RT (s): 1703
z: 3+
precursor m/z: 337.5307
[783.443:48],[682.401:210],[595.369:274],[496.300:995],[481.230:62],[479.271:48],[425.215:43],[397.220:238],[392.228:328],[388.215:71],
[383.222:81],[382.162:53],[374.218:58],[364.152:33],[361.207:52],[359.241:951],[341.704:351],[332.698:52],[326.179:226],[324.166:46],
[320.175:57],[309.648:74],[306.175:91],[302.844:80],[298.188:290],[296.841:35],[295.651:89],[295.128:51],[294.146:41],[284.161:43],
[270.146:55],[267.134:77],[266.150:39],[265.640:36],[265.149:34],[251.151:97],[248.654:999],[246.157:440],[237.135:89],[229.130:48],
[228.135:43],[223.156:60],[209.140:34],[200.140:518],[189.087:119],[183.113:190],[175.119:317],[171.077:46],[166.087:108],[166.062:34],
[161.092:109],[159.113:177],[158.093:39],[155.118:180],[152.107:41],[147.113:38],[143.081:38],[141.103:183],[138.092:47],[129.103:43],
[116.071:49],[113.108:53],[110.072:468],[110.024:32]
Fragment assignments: y1 +R (175.119), y2 +A (246.157), y3 +L (359.241), y4 +H (496.300), y4^2+ (248.654), y5 +V (595.369), y5^2+ (298.188), y6 +S (682.401), y6^2+ (341.704), y7 +T (783.443), y7^2+ (392.228), b2 +NL (228.135), y1-NH3 (158.093), y2-NH3 (229.130), y4-NH3 (479.271), y6-H2O^2+ (332.698), a2 (200.140), int. TS-CO (161.092), int. TS-H2O (171.077), int. TS (189.087), int. VH-CO (209.140), int. HL-CO (223.156), int. VH (237.135), int. HL (251.151), int. SVH (324.166), int. TSVH (425.215), imm. H (110.072)
Top candidate: NLTSVHLAR
Assignment confidence: 0.99
Alternatives: n/a
Formula: C43H75N15O13; Error: +3.4 ppm; Share of listed intensity explained: 71%; Backbone bonds with an ion: 7 of 8; Protein's organism: Homo sapiens; Stretches of unproven order: N1-L2

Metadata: The material is from Homo sapiens. Frag. method: HCD.